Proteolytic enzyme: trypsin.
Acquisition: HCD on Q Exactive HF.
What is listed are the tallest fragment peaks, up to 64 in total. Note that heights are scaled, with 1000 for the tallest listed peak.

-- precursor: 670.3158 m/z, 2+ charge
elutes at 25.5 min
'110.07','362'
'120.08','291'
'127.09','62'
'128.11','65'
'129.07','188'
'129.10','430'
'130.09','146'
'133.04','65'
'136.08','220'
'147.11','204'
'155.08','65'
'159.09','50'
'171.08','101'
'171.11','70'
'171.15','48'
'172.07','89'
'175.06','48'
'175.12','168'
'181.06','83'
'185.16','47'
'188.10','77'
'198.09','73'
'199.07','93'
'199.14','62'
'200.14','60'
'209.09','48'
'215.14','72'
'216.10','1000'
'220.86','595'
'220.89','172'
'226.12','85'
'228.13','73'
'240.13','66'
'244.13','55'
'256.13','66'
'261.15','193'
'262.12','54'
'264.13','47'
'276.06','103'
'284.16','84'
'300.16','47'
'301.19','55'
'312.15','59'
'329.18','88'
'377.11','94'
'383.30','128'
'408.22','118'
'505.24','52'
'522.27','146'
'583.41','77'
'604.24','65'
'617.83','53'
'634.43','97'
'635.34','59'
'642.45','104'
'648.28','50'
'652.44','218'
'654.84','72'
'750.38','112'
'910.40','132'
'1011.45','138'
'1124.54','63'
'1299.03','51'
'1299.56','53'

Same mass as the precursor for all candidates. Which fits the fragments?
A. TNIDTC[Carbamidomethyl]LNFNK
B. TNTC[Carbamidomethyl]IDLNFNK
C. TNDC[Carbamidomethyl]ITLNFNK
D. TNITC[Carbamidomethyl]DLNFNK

It is D, TNITC[Carbamidomethyl]DLNFNK. Matched b and y ion counts: 9 for A, 8 for B, 8 for C and 11 for D.

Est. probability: 90%
Annotation:
* 120.08 = immonium F
* 129.10 = y1-H2O
* 130.09 = y1-NH3
* 133.04 = immonium C(cam)
* 147.11 = y1
* 188.10 = a2
* 198.09 = b2-H2O
* 199.07 = b2-NH3
* 216.10 = b2
* 244.13 = y2-NH3
* 261.15 = y2
* 301.19 = a3
* 312.15 = b3-NH3
* 329.18 = b3
* 377.11 = internal TC[Carbamidomethyl]D
* 408.22 = y3
* 505.24 = y4-NH3
* 522.27 = y4
* 635.34 = y5
* 750.38 = y6
* 910.40 = y7
* 1011.45 = y8
* 1124.54 = y9